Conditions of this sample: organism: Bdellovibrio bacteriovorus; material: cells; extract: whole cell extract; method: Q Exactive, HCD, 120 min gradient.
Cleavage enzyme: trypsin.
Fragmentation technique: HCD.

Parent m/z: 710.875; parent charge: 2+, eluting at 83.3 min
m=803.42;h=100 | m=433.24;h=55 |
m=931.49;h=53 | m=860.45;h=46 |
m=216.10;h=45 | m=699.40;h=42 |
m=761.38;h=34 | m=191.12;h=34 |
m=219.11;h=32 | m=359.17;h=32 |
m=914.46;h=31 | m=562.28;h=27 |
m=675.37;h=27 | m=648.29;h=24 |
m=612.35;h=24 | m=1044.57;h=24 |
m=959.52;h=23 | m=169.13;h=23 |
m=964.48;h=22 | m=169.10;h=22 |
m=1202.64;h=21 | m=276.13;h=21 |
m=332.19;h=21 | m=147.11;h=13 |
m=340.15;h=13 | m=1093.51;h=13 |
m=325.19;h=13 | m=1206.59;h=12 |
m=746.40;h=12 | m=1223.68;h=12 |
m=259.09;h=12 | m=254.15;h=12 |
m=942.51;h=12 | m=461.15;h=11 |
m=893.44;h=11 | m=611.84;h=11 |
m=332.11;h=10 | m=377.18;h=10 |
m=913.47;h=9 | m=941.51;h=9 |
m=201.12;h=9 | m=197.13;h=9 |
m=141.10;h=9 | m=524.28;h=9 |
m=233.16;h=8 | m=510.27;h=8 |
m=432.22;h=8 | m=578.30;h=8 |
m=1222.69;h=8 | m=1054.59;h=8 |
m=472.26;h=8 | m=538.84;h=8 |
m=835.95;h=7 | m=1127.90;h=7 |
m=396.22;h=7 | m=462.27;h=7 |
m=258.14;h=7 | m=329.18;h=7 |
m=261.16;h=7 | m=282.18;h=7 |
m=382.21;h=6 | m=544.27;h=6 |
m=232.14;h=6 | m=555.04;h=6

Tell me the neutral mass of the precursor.
From (m/z − 1.00728) × 2 we get 1419.735 Da.

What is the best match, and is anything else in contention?
FAGTLQGAIETGQK
Estimated probability: 0.99

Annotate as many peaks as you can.
147.11 → y1
332.19 → y3
433.24 → y4
562.28 → y5
675.37 → y6
746.40 → y7
803.42 → y8
931.49 → y9
1044.57 → y10
1202.64 → y12
219.11 → b2
276.13 → b3
377.18 → b4
258.14 → y2-NH3
544.27 → y5-H2O
913.47 → y9-H2O
914.46 → y9-NH3
359.17 → b4-H2O
472.26 → b5-H2O
191.12 → a2

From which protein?
Amine oxidase, flavin-containing (Bd2540, Q6MK71, Bdellovibrio bacteriovorus), residues 491 to 504.